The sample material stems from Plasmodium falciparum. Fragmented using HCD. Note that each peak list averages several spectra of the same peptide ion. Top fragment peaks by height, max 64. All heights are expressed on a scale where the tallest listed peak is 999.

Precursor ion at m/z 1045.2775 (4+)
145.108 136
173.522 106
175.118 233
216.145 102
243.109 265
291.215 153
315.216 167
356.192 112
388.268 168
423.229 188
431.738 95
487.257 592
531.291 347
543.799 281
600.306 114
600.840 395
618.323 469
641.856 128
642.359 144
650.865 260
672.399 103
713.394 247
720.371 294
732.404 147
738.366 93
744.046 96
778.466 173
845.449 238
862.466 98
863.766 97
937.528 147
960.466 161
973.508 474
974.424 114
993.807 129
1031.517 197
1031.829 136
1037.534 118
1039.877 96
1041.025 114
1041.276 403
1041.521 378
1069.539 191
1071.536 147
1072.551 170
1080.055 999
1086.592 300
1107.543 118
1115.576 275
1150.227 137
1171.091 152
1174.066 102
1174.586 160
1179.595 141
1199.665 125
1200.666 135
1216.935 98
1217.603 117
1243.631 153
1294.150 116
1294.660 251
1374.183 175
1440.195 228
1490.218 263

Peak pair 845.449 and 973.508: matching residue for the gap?
A residue mass of 128.059, that of glutamine (Q), matches the observed gap of 128.059.

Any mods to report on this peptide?
Yes. Present: an iTRAQ 4-plex tag on the N-terminus, carbamidomethylation on C13, an iTRAQ 4-plex tag on K21 and carbamidomethylation on C23.

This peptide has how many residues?
34 amino acid residues.

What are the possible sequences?
[iTRAQ4plex]-AVTDSINQLITMC[Carbamidomethyl]TQQAPGQK[iTRAQ4plex]EC[Carbamidomethyl]DNALRELETVR (confidence 0.98)

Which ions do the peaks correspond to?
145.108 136 whole tag
173.522 106 ?
175.118 233 y1
216.145 102 b1
243.109 265 int(NQ)
291.215 153 ?
315.216 167 b2
356.192 112 int(INQ)
388.268 168 a3
423.229 188 ?
431.738 95 ?
487.257 592 y4-NH3
531.291 347 b4
543.799 281 ?
600.306 114 b5-H2O
600.840 395 y10²⁺
618.323 469 b5
641.856 128 ?
642.359 144 ?
650.865 260 ?
672.399 103 ?
713.394 247 b6-H2O
720.371 294 y17³⁺
732.404 147 ?
738.366 93 y12²⁺
744.046 96 y18³⁺
778.466 173 ?
845.449 238 b7
862.466 98 ?
863.766 97 ?
937.528 147 ?
960.466 161 ?
973.508 474 b8
974.424 114 ?
993.807 129 y24³⁺
1031.517 197 y16²⁺
1031.829 136 ?
1037.534 118 ?
1039.877 96 ?
1041.025 114 precursor-NH3⁴⁺
1041.276 403 precursor-NH3⁴⁺ M+1
1041.521 378 precursor-NH3⁴⁺ M+2
1069.539 191 ?
1071.536 147 y17-NH3²⁺
1072.551 170 ?
1080.055 999 y17²⁺
1086.592 300 b9
1107.543 118 ?
1115.576 275 y18²⁺
1150.227 137 ?
1171.091 152 y19-NH3²⁺
1174.066 102 ?
1174.586 160 ?
1179.595 141 y19²⁺
1199.665 125 b10
1200.666 135 y10
1216.935 98 ?
1217.603 117 ?
1243.631 153 y20²⁺
1294.150 116 y21²⁺
1294.660 251 y21²⁺ M+1
1374.183 175 y22²⁺
1440.195 228 ?
1490.218 263 y24²⁺

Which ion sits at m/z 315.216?
The signal at m/z 315.216 is annotated b2: the first 2 residues (AV), charge 1+.

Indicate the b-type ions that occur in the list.
b1, b2, b4, b5, b7, b8, b9 and b10.

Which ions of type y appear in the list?
y1, y10, y12, y16, y17, y18, y19, y20, y21, y22 and y24.